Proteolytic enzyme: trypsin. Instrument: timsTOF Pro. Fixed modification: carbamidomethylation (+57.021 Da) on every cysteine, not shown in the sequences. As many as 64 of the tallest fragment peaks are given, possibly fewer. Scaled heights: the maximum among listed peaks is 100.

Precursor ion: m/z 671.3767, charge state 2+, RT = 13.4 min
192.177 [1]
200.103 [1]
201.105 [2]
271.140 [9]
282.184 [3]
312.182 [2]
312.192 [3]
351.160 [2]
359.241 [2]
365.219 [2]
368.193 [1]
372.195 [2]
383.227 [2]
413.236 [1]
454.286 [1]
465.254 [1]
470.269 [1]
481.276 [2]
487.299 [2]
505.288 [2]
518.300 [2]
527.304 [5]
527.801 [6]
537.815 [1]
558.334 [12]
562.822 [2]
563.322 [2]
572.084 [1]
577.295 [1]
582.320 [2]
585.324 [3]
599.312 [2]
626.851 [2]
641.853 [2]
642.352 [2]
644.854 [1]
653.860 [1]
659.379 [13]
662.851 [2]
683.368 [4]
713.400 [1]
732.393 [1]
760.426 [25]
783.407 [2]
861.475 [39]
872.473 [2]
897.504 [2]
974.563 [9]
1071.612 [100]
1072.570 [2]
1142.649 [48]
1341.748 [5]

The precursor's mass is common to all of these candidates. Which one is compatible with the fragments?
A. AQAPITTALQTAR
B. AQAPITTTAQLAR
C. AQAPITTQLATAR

Option B: AQAPITTTAQLAR. The matched b and y ions number 12 for A, 15 for B and 12 for C.

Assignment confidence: 0.99
Peak annotations:
| m/z | ion |
|---|---|
| 359.24 | y3 |
| 487.30 | y4 |
| 558.33 | y5 |
| 659.38 | y6 |
| 760.43 | y7 |
| 861.48 | y8 |
| 974.56 | y9 |
| 1071.61 | y10 |
| 1142.65 | y11 |
| 200.10 | b2 |
| 271.14 | b3 |
| 368.19 | b4 |
| 481.28 | b5 |
| 582.32 | b6 |
| 683.37 | b7 |
| 470.27 | y4-NH3 |
| 642.35 | y6-NH3 |
| 527.30 | y10-H2O(2+) |
| 527.80 | y10-NH3(2+) |
| 562.82 | y11-H2O(2+) |
| 563.32 | y11-NH3(2+) |
| 626.85 | y12-H2O(2+) |
| 351.16 | b4-NH3 |
| 1341.75 | p |
| 312.19 | internal-PIT |
| 383.23 | internal-APIT |
| 413.24 | internal-PITT |
| 585.32 | internal-PITTTA |